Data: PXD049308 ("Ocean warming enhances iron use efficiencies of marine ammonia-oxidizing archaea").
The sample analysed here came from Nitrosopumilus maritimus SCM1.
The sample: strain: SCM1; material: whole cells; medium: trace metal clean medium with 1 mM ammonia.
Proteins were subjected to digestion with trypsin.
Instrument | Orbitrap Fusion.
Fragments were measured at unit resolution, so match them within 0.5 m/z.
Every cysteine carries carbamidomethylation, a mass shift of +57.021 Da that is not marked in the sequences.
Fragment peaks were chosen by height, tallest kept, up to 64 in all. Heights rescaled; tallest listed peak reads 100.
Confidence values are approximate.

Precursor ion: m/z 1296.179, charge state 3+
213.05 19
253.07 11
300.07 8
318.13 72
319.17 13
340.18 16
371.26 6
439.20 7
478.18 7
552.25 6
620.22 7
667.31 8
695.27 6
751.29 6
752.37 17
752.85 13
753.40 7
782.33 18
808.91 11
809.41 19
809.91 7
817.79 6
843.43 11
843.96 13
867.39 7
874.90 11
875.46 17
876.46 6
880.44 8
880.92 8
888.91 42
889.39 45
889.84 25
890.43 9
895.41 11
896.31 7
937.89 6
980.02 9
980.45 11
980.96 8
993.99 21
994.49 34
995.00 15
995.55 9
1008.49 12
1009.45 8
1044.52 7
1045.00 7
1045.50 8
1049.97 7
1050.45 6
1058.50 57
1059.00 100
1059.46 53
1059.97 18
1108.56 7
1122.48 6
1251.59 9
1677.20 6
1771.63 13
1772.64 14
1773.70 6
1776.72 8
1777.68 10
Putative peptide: HDADLDDIINEHDLCPLEPEDYDGDNDTDGCPDS
How sure: firm, 99%
PTMs: only the fixed ones
Chemical formula: C157H228N42O70S2
Calculated monoisotopic mass: 3885.5014 Da
Explained intensity: 40%
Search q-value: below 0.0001
Protein's organism: Nitrosopumilus maritimus
Observed mass: 3885.515 Da
Explained peaks:
m/z 318.13: y3
m/z 478.18: y4
m/z 751.29: y7
m/z 980.45: y9
m/z 1771.63: y16
m/z 253.07: b2
m/z 439.20: b4
m/z 552.25: b5
m/z 667.31: b6
m/z 782.33: b7
m/z 895.41: b8
m/z 1008.49: b9
m/z 1122.48: b10
m/z 1251.59: b11
m/z 752.37: b13(2+)
m/z 808.91: b14(2+)
m/z 888.91: b15(2+)
m/z 937.89: b16(2+)
m/z 993.99: b17(2+)
m/z 1058.50: b18(2+)
m/z 300.07: y3-H2O
m/z 867.39: a8
m/z 896.31: b8 isotope
m/z 1009.45: b9 isotope
m/z 1772.64: y16 isotope